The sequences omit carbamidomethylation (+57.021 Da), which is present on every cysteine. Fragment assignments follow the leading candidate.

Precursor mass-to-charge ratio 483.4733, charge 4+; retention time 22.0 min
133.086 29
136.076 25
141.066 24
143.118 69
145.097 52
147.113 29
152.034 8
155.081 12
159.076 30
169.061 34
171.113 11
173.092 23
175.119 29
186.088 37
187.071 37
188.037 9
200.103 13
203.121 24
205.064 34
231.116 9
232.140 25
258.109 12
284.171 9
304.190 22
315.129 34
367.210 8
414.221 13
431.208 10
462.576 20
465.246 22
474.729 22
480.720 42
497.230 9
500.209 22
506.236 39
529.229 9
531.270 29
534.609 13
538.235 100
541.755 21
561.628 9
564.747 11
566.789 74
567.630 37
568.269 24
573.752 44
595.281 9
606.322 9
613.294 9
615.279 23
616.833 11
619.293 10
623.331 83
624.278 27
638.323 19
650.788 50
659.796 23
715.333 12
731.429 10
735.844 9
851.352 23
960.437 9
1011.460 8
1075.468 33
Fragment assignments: y1 147.113, y2 284.171, y3 431.208, y4 568.269, y5 715.333, y8 960.437, y8^2+ 480.720, y9 1075.468, y9^2+ 538.235, y10^2+ 573.752, y11^2+ 624.278, y12^2+ 659.796, b2 186.088, b6 500.209, b7 613.294, y3-CH4SO 367.210, y9-CH4SO 1011.460, y9-CH4SO^2+ 506.236, y9-H2O^2+ 529.229, y10-CH4SO^2+ 541.755, y10-H2O^2+ 564.747, y11-H2O^2+ 615.279, y12-H2O^2+ 650.788, y14-H2O^2+ 735.844, b2-NH3 169.061, b7-H2O 595.281, internal AAG 200.103, internal DAA 258.109, internal QDA 315.129
Match: GQDAAGIATAN[Deamidated]GSTFHM[Oxidation]HK
P(correct): 99%
Chemical formula: C80H123N25O29S
Precursor mass error: +0.1 ppm
Explained intensity: 44%
Cleavages seen: 12 of 18
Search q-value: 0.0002
Source protein: Amidophosphoribosyltransferase (purF, Q0K8I2)
Taxon: Cupriavidus necator

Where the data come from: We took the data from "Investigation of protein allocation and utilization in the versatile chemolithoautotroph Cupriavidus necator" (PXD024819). The sample originates from Cupriavidus necator H16. Proteolytic enzyme: trypsin. Fragmentation: HCD; instrument: Q Exactive HF.